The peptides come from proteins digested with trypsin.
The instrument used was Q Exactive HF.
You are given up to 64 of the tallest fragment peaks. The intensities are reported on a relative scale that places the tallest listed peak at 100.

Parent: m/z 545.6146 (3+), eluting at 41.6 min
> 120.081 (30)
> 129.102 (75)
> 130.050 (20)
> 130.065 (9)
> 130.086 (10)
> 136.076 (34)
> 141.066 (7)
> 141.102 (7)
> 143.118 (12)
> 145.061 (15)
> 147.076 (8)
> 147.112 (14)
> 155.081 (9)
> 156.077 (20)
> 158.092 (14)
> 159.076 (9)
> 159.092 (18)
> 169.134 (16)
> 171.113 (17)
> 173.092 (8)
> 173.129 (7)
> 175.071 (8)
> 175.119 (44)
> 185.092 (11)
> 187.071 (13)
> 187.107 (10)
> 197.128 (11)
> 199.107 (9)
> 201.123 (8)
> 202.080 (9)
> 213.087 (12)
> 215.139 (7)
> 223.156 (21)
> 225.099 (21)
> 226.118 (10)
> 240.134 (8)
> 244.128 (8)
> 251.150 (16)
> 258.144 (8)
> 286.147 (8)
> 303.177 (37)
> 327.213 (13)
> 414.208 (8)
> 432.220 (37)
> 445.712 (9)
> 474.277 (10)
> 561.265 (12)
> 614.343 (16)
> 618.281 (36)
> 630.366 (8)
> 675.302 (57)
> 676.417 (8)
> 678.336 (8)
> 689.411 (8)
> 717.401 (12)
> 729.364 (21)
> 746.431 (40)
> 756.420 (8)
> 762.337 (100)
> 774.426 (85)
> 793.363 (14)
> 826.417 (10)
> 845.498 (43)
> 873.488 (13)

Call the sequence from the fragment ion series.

Since the precursor at m/z 545.6146 has charge 3+, its neutral mass is 1633.822 Da.

Reading the y ions from the C-terminus, with water plus a proton (19.018) as the start:
y1 175.119: +156.101 = R
y? 303.177: +128.058 = maybe Q, or A + G; order not shown
y? 432.220: +129.043 = E
y? 561.265: +129.045 = E
y? 618.281: +57.016 = G
y? 675.302: +57.021 = G
y? 762.337: +87.035 = S
Mass difference, last y ion to MH+: 872.49 = a stretch that the mass alone does not identify

b ladder (N-terminus first), start = proton (1.007):
b2 171.113: +170.106 = maybe A + V, or G + L/I; order not shown
b3 327.213: +156.100 = R
b4 474.277: +147.064 = F
b? 630.366: +156.089 = maybe R, or G + V; order not shown
b? 717.401: +87.035 = S
b? 774.426: +57.025 = G
b? 873.488: +99.062 = V

Sequence with mass gaps: {170.106}RF{156.089}SGVSGGEE{128.058}R.

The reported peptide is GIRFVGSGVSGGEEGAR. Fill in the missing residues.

The gap of 170.106 is GI, calculated 170.106.
The gap of 156.089 is VG, calculated 156.090.
The gap of 128.058 is GA, calculated 128.059.
Total: 1633.817 Da calculated, 1633.822 Da from the precursor.

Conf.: 99%
Peak assignments: 762.34 [y8]; 774.43 [b8]; 675.30 [y7]; 175.12 [y1]; 845.50 [a9]; 746.43 [a8]; 432.22 [y4]; 303.18 [y3]; 618.28 [y6]; 120.08 [imm. F]; 171.11 [b2]; 145.06 [internal-GS]; 158.09 [y1-17]; 187.07 [internal-GE]; 873.49 [b9]; 327.21 [b3]; 717.40 [b7]; 143.12 [a2]; 561.27 [y5]; 226.12 [internal-VGS-18]; 187.11 [internal-VS]; 474.28 [b4]; 159.08 [internal-GE-28]; 202.08 [internal-GSG]; 630.37 [b6]; 756.42 [b8-18]; 244.13 [internal-VGS]; 414.21 [y4-18]; 286.15 [y3-17]; 689.41 [a7]